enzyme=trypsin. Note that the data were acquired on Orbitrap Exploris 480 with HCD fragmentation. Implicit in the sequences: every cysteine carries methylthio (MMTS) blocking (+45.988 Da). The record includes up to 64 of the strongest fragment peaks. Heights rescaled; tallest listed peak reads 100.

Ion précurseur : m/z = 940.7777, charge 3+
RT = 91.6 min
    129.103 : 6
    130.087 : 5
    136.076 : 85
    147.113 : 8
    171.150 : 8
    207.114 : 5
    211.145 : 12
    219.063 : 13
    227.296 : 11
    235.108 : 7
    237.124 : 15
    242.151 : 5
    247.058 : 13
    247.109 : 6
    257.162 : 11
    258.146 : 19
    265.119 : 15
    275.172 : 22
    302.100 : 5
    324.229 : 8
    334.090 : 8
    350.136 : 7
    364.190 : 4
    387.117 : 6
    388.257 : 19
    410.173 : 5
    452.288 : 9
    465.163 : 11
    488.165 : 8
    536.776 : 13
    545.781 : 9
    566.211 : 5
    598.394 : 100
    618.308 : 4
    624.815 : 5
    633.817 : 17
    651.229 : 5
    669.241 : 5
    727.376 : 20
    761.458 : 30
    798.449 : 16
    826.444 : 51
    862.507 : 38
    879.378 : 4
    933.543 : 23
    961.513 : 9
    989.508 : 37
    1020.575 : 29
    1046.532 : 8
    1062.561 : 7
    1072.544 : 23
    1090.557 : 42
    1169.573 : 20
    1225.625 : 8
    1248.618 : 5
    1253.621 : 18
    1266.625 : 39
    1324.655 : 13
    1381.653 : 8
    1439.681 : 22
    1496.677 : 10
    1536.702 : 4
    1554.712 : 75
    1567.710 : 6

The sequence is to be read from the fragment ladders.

The 3+ precursor at m/z 940.7777 corresponds to a neutral mass of 2819.311 Da.

In the y series, reading runs from the C-terminus and begins at water plus a proton (19.018):
y1 147.113: +128.095 = K
y2 275.172: +128.059 = Q
y3 388.257: +113.085 = L/I
y5 598.394: +210.137 = tentatively L/I + P, order unknown
y6 761.458: +163.064 = Y
y7 862.507: +101.049 = T
y8 933.543: +71.036 = A
y9 1020.575: +87.032 = S
y10 1169.573: +148.998 = C(+45.99)
y11 1266.625: +97.052 = P
y12 1381.653: +115.028 = D
y13 1496.677: +115.024 = D
y14 1567.710: +71.033 = A
Subtract the last y ion from the whole peptide (MH+): 1252.61 = a gap of unknown composition

The b series is read from the N-terminus and starts from a proton (1.007):
b ion 727.376: +726.369 = a gap of unknown composition
b ion 826.444: +99.068 = V
b ion 989.508: +163.064 = Y
b ion 1090.557: +101.049 = T
b ion 1253.621: +163.064 = Y
b ion 1324.655: +71.034 = A
b ion 1439.681: +115.026 = D
b ion 1554.712: +115.031 = D

Partial sequence: (726.369 Da)VYTYADDPCSATY(210.137 Da)LQK. Mass does not tell L from I, so L stands for either.

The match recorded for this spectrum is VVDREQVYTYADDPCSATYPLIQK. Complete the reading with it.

- VVDREQ: calculated 726.366, observed 726.369
- PL: calculated 210.137, observed 210.137
Its calculated mass is 2819.315 Da, and the precursor gives 2819.311.

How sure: 0.99
Assigned peaks: y5 (598.394), Imm-Y (136.076), b13 (1554.712), b7 (826.444), b9 (1090.557), y11 (1266.625), y7 (862.507), b8 (989.508), y6 (761.458), y9 (1020.575), y8 (933.543), b9-H2O (1072.544), b12 (1439.681), y2 (275.172), b6 (727.376), y10 (1169.573), y3 (388.257), y2-NH3 (258.146), b10 (1253.621), y11 2+ (633.817), a7 (798.449), int. YT (265.119), int. YT-CO (237.124), b9-H2O 2+ (536.776), b11 (1324.655), int. PC-CO (219.063), int. PC (247.058), int. PL (211.145), int. YADD (465.163), y2-H2O (257.162), y13 (1496.677), int. PLIQ (452.288), b9 2+ (545.781), a8 (961.513), a10 (1225.625), y1 (147.113), int. PLI (324.229), y12 (1381.653), int. PCS (334.090), a2 (171.150), a9 (1062.561), int. YA (235.108), int. YAD (350.136), y14 (1567.710), int. YT-H2O (247.109), y1-H2O (129.103), y11-H2O 2+ (624.815), int. PCSATY (669.241), int. ADD (302.100), int. IQ (242.151), y11-H2O (1248.618), y1-NH3 (130.087), int. YA-CO (207.114), b13-H2O (1536.702), b10-H2O 2+ (618.308), b6 2+ (364.190)